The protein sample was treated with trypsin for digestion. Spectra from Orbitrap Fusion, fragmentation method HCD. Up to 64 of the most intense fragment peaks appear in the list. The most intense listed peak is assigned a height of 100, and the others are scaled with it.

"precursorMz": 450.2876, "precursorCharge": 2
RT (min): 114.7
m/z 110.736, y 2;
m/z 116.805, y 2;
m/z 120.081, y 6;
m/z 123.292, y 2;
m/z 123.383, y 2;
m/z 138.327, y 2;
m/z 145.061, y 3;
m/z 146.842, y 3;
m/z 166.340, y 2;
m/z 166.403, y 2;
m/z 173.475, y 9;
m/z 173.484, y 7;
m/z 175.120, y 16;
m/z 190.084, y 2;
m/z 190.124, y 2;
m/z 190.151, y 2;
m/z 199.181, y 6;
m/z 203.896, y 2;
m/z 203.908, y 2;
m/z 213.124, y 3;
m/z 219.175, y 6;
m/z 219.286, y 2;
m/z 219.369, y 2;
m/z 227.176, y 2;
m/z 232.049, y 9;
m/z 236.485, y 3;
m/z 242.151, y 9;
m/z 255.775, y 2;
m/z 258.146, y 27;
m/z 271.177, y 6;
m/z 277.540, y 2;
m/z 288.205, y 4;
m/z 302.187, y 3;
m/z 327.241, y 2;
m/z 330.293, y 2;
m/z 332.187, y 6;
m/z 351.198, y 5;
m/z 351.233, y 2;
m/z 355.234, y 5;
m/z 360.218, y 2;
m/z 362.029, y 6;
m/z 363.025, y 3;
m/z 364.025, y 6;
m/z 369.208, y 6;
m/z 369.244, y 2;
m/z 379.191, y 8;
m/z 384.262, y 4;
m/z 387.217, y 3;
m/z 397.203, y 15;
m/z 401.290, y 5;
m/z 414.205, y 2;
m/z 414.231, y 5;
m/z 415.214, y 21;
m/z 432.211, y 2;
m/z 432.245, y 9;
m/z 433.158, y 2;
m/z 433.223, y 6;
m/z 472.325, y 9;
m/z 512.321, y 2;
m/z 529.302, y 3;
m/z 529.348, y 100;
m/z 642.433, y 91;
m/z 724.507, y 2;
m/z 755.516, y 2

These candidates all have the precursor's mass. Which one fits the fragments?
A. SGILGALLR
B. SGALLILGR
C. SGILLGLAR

Selected: A, SGILGALLR.

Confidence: 99%
Peak assignments:
| m/z | ion |
|---|---|
| 175.120 | y1 |
| 288.205 | y2 |
| 401.290 | y3 |
| 472.325 | y4 |
| 529.348 | y5 |
| 642.433 | y6 |
| 755.516 | y7 |
| 145.061 | b2 |
| 258.146 | b3 |
| 271.177 | y2-NH3 |
| 384.262 | y3-NH3 |
| 512.321 | y5-NH3 |
| 199.181 | IL-CO internal |
| 227.176 | IL internal |
| 242.151 | LGA internal |
| 355.234 | ILGA internal |